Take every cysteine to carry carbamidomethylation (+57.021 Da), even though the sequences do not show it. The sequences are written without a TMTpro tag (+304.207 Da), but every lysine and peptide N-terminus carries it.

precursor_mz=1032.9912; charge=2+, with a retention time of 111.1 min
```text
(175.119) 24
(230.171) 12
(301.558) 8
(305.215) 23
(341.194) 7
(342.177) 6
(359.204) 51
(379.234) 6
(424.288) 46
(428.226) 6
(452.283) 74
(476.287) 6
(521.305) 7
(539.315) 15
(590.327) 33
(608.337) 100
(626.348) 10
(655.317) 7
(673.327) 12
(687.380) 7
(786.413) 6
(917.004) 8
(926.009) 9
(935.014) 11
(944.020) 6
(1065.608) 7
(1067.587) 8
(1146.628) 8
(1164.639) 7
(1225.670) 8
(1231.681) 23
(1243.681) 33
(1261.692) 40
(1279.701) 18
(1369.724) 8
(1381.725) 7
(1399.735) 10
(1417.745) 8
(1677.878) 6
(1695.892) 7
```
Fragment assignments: y1 = 175.119, y3 = 359.204, b1 = 452.283, b2 = 539.315, y3-H2O = 341.194, y3-NH3 = 342.177, y4-H3PO4 = 428.226, y7-H3PO4 = 673.327, y8-H3PO4 = 786.413, y11-H3PO4 = 1067.587, y12-H3PO4 = 1164.639, y13-H3PO4 = 1261.692, b2-H2O = 521.305, b3-H3PO4 = 608.337, a1 = 424.288, int. PPLA = 379.234, int. PPPLA = 476.287, intact tag = 305.215
Sequences that fit:
#1 FSS[Phospho]PPPLAIGTSS[Phospho]PSR: 95%
Molecular formula: C79[13C]7H140N20[15N]2O32P2
Calculated monoisotopic mass: 2063.9655 Da
Intensity explained: 64%
Bond coverage: 4 of 15
From protein: Ras-specific guanine nucleotide-releasing factor 1 (Rasgrf1, P27671)
Position in protein: 725-740
Stretches of unproven order: S3-S13, P14-S15

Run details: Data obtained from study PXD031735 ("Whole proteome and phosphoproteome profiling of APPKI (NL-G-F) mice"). The sample was sourced from Mus musculus. Sample conditions: material: brain. Digested with trypsin. Spectra from Q Exactive HF, fragmentation method HCD.